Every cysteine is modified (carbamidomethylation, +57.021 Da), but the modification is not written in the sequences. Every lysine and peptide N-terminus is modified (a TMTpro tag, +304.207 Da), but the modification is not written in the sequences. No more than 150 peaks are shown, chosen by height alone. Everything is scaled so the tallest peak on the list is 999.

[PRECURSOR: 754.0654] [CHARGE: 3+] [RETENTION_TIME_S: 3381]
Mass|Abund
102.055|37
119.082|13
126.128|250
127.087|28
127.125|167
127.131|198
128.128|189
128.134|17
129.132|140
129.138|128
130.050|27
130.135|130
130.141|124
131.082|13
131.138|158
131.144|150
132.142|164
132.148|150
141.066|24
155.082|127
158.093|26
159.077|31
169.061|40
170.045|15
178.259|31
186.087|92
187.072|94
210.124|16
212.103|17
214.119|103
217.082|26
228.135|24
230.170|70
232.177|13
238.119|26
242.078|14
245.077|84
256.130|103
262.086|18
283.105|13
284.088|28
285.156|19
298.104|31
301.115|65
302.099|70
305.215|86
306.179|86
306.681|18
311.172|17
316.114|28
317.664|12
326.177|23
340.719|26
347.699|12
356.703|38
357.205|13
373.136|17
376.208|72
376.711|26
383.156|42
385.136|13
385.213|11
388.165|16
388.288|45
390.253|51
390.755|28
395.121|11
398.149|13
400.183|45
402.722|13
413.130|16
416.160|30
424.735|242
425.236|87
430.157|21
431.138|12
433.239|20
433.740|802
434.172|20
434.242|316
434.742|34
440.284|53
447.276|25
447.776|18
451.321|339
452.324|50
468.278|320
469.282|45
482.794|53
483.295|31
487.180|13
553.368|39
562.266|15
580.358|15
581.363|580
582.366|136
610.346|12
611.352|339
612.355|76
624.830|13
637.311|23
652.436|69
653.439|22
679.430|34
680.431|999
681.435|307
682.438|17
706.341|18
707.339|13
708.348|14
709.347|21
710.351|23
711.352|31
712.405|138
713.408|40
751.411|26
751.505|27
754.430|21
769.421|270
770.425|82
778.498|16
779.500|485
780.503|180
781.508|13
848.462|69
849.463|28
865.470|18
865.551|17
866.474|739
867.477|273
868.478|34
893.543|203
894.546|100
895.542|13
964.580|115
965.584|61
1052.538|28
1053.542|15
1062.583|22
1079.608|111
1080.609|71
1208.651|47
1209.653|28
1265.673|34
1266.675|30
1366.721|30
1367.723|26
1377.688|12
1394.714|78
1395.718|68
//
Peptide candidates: {"YLVVNADEGEPGTCK": 0.99}
Modifications: only the fixed ones | Elemental formula: C86[13C]14H160N20[15N]4O32S | Calculated monoisotopic mass: 2259.1702 Da | Error: +1.8 ppm | Intensity explained: 92% | Cleavages seen: 14 of 14 | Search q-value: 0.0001 | Protein: NADH dehydrogenase [ubiquinone] flavoprotein 1, mitochondrial (Ndufv1, Q91YT0) | Taxon: Mus musculus | Precursor neutral mass: 2259.174 Da
Ions assigned: 451.32 = y1 | 611.35 = y2 | 306.18 = y2 2+ | 712.41 = y3 | 356.70 = y3 2+ | 769.42 = y4 | 385.21 = y4 2+ | 866.47 = y5 | 433.74 = y5 2+ | 1052.54 = y7 | 468.28 = b1 | 581.36 = b2 | 680.43 = b3 | 779.50 = b4 | 893.54 = b5 | 964.58 = b6 | 1079.61 = b7 | 1208.65 = b8 | 1265.67 = b9 | 1394.71 = b10 | 347.70 = y3-H2O 2+ | 751.41 = y4-H2O | 376.21 = y4-H2O 2+ | 848.46 = y5-H2O | 424.74 = y5-H2O 2+ | 1062.58 = b7-NH3 | 1377.69 = b10-NH3 | 440.28 = a1 | 553.37 = a2 | 652.44 = a3 | 751.51 = a4 | 865.55 = a5 | 1366.72 = a10 | 127.09 = int(PG-CO) | 131.08 = int(GT-CO) | 141.07 = int(GT-H2O) | 155.08 = int(PG) | 158.09 = int(NA-CO) | 159.08 = int(GT) | 186.09 = int(NA) | 187.07 = int(AD) | 214.12 = int(VN) | 217.08 = int(DE-CO) | 238.12 = int(PGT-H2O) | 245.08 = int(DE) | 256.13 = int(PGT) | 262.09 = int(TC) | 284.09 = int(DEG-H2O) | 285.16 = int(VNA) | 298.10 = int(ADE-H2O) | 301.12 = int(NAD) | 302.10 = int(DEG) | 316.11 = int(ADE) | 373.14 = int(ADEG) | 400.18 = int(VNAD) | 416.16 = int(PGTC) | 430.16 = int(NADE) | 431.14 = int(DEGE) | 102.06 = imm E | 305.22 = cleaved tag | 126.13 = reporter ion | 127.13 = reporter ion | 127.13 = reporter ion | 128.13 = reporter ion | 128.13 = reporter ion | 129.13 = reporter ion | 129.14 = reporter ion | 130.14 = reporter ion | 130.14 = reporter ion | 131.14 = reporter ion | 131.14 = reporter ion | 132.14 = reporter ion | 132.15 = reporter ion | 306.68 = y2 2+ 13C | 357.21 = y3 2+ 13C | 376.71 = y4-H2O 2+ 13C | 425.24 = y5-H2O 2+ 13C | 434.24 = y5 2+ 13C | 434.74 = y5 2+ 13C2 | 452.32 = y1 13C | 469.28 = b1 13C | 582.37 = b2 13C | 612.36 = y2 13C | 653.44 = a3 13C | 681.44 = b3 13C | 682.44 = b3 13C2 | 713.41 = y3 13C | 770.43 = y4 13C | 780.50 = b4 13C | 781.51 = b4 13C2 | 849.46 = y5-H2O 13C | 867.48 = y5 13C | 868.48 = y5 13C2 | 894.55 = b5 13C | 895.54 = b5 13C2 | 965.58 = b6 13C | 1053.54 = y7 13C | 1080.61 = b7 13C | 1209.65 = b8 13C | 1266.68 = b9 13C | 1367.72 = a10 13C | 1395.72 = b10 13C

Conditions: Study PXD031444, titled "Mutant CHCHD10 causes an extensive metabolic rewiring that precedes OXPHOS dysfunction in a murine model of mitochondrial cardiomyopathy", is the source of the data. The sample was sourced from Mus musculus. Recorded for this sample: material: heart. The digestion used trypsin. The spectra come from Orbitrap Fusion Lumos, and fragmentation was by HCD.